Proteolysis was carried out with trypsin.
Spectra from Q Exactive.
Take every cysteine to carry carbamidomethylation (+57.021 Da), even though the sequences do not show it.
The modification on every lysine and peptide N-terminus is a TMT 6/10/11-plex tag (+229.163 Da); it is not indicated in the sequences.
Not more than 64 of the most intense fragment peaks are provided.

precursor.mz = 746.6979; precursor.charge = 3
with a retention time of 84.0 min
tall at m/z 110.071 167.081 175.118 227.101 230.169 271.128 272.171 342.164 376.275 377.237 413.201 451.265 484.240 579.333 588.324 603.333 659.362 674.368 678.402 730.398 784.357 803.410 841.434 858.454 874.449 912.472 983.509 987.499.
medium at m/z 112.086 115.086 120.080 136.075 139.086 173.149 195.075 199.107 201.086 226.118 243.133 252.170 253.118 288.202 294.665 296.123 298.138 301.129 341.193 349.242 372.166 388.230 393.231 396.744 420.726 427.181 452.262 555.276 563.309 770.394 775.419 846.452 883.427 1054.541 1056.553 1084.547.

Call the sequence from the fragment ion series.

The precursor's neutral mass is 2237.072 Da, given m/z 746.6979 and charge 3+.

From a start of water plus a proton (19.018), the y ions read from the C-terminal end:
y1 175.118: +156.100 = R
y2 288.202: +113.084 = L/I
y3 451.265: +163.063 = Y
y4 588.324: +137.059 = H
y5 659.362: +71.038 = A
y6 730.398: +71.036 = A
y7 858.454: +128.056 = Q
y8 987.499: +129.045 = E
y9 1084.547: +97.048 = P
Mass difference, last y ion to MH+: 1153.53 = an unassigned stretch

b series, N-terminal residue first, counted from a proton (1.007):
b1 377.237: +376.230 = F with the terminal +229.16
b3 603.333: +226.096 = possibly E + P
b4 674.368: +71.035 = A
b5 803.410: +129.042 = E
b6 874.449: +71.039 = A

Given the precursor mass, the b ion at 874.449 and the y ion at 1084.547 break bonds that are 280.09 apart: an unassigned stretch

Putting the steps together: F<226.096>AEA<280.09>PEQAAHYLR. This is not a full sequence. L = Leu or Ile.

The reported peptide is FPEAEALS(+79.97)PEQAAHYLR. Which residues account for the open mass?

226.096 Da is PE, whose residues add up to 226.095.
280.09 Da is LS(+79.97), whose residues add up to 280.082.
The peptide's calculated mass is 2237.072 Da.

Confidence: very high
Ion assignments:
intact tag 230.169
b5 803.410
b1 377.237
y1 175.118
b4 674.368
b3 603.333
b6 874.449
imm. H 110.071
y3 451.265
y6 730.398
y7 858.454
y7-NH3 841.434
int PE 227.101
y5 659.362
y8 987.499
y4 588.324
a5 775.419
imm. F 120.080
a1 349.242
imm. Y 136.075
int PEA 298.138
a6 846.452
y4++ 294.665
int PE-CO 199.107
b8-H3PO4 1056.553
int PEAE 427.181
int HY 301.129
int EA 201.086
y9 1084.547
y2 288.202
imm. R-NH3 112.086
int AHY 372.166